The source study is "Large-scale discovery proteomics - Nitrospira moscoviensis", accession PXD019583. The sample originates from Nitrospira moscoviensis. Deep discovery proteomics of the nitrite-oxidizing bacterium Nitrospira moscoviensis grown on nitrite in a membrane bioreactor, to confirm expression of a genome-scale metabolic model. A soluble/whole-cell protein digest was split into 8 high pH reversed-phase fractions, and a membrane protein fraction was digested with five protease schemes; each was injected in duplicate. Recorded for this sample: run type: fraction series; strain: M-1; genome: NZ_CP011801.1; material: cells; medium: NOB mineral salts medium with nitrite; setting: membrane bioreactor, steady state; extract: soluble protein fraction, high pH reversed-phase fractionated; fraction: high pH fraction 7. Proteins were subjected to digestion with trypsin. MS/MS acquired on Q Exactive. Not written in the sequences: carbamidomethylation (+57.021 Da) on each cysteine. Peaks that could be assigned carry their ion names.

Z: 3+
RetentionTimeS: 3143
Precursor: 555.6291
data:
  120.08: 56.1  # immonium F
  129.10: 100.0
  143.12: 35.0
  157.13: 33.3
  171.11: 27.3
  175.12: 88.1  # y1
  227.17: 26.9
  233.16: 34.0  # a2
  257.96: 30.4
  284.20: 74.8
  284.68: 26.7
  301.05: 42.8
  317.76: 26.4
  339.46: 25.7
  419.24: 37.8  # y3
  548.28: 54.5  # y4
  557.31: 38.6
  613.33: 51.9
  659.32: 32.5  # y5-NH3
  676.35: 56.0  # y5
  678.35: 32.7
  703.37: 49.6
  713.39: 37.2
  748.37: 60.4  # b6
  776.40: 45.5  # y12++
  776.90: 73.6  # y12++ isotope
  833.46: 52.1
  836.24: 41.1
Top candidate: IFSRDELKQELMR
Chance of being right: 99%
Modified residues: none; Formula: C72H121N21O22S; Precursor error: -3.7 ppm; Explained intensity: 42%; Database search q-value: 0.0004; Source protein: UDP-glucose 4-epimerase (capD, A0A0K2GG11); Protein's organism: Nitrospira moscoviensis; Residues the ladder does not order: F2-E6, L7-K8, L11-M12